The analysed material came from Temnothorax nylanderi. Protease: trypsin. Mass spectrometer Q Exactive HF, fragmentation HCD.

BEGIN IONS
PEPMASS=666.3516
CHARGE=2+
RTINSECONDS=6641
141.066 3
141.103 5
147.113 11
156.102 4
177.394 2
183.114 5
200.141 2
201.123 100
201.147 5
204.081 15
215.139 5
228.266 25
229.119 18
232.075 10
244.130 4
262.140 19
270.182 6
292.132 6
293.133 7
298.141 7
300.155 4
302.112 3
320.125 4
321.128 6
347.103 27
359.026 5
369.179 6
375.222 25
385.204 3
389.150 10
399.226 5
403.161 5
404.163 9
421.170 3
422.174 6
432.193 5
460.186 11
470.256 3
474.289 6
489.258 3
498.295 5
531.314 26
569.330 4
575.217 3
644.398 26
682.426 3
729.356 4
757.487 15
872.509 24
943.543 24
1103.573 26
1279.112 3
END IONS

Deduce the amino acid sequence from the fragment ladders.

Given a precursor m/z of 666.3516 and a charge of 2+, the neutral mass equals 1330.689 Da.

Start at 19.018 (water plus a proton) and follow the y series from the C-terminus:
y1 147.113: +128.095 = K
y2 262.140: +115.027 = D
y3 375.222: +113.082 = L/I
y4 474.289: +99.067 = V
y5 531.314: +57.025 = G
y6 644.398: +113.084 = L/I
y7 757.487: +113.089 = L/I
y8 872.509: +115.022 = D
y9 943.543: +71.034 = A
y10 1103.573: +160.030 = C(+57.02)
Last y ion to MH+: 228.12 = possibly D + L/I, or E + V (order not shown)

From a start of one proton (1.007), the b ions read from the N-terminal end:
b2 229.119: +228.112 = possibly D + L/I, or E + V, or M + P (order not shown)
b3 389.150: +160.031 = C(+57.02)
b4 460.186: +71.036 = A
b5 575.217: +115.031 = D

Sequence with mass gaps: <gap 228.112>C[Carbamidomethyl]ADLLGVLDK. Mass does not tell L from I, so L stands for either.

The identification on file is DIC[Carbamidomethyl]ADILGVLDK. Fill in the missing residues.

The gap of 228.112 is DI, calculated 228.111.
Total: 1330.680 Da calculated, 1330.689 Da from the precursor.

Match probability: 99%
Annotation:
147.113	y1
201.123	a2
204.081	internal C[Carbamidomethyl]A-CO
229.119	b2
232.075	internal C[Carbamidomethyl]A
244.130	y2-H2O
262.140	y2
270.182	internal LGV
300.155	internal ADI
347.103	internal C[Carbamidomethyl]AD
375.222	y3
389.150	b3
399.226	internal DILG
432.193	a4
460.186	b4
474.289	y4
531.314	y5
575.217	b5
644.398	y6
757.487	y7
872.509	y8
943.543	y9
1103.573	y10